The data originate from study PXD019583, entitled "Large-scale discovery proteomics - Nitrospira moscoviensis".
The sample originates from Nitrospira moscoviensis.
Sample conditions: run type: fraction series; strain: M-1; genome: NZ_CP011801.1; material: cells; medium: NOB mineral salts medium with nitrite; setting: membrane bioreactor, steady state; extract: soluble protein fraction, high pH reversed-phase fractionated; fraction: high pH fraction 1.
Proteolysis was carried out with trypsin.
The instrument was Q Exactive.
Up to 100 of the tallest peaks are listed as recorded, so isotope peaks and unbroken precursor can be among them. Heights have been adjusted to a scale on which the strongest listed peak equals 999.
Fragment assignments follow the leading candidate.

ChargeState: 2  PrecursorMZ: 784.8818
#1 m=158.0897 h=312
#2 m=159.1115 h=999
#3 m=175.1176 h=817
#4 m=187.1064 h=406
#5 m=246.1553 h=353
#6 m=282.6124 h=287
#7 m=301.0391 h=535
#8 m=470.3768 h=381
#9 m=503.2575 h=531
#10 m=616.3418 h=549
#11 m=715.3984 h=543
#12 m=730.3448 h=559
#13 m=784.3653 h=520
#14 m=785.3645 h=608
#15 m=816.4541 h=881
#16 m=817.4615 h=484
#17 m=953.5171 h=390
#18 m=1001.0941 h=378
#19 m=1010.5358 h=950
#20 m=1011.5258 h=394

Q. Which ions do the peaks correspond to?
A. 158.0897 [y1-NH3], 159.1115 [a2], 175.1176 [y1], 187.1064 [b2], 503.2575 [y4], 616.3418 [y5], 715.3984 [y6], 816.4541 [y7], 817.4615 [y7 13C], 953.5171 [y8], 1010.5358 [y9]

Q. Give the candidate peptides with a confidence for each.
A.
- SVENEGHTVLAQER, probability 0.99

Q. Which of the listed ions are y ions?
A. y1, y4, y5, y6, y7, y8 and y9.

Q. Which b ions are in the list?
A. b2.